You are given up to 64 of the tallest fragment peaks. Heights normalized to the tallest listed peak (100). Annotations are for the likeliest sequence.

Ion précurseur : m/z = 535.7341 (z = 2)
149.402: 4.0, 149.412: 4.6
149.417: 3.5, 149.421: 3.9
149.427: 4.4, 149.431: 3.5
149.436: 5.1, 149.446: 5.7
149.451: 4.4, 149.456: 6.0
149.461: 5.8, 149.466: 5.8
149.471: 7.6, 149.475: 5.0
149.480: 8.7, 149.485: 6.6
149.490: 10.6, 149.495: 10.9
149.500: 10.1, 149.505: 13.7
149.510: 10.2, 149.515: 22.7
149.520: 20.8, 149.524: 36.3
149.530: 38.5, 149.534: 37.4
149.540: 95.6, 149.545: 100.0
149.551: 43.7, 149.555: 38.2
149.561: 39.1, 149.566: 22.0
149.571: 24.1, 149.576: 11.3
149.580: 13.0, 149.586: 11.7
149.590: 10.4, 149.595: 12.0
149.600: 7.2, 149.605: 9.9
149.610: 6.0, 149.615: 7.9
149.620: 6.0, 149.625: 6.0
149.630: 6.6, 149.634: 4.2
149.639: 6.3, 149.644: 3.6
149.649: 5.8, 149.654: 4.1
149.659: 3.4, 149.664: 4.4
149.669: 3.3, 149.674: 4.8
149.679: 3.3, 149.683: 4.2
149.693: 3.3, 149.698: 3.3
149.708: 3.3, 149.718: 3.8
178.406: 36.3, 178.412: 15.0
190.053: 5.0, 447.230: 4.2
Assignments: 190.05 -> b1, 447.23 -> y4
Possible peptides:
- (ac)-M(ox)M(ox)TSVGTNR: 90%
PTMs: acetylation on the N-terminus, oxidation on M1 and oxidation on M2 | Calculated mass: 1069.4532 Da | Error: +0.4 ppm | Explained intensity: 1% | Bond coverage: 2 of 8 | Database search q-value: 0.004 | Taxon: Homo sapiens | Stretches of unproven order: M2-V5, G6-R9

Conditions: Sample species: Homo sapiens. The sample: strain: HCT116; material: cell lysate; extract: soluble fraction after 48-58 °C heat gradient; multiplexed treatments: water control, O-acetyl-ADP-ribose, ADP-ribose, nicotinamide, NAD, AMP (1 mM each). Protease: trypsin. Spectra were acquired by HCD fragmentation; the instrument was Orbitrap Fusion Lumos.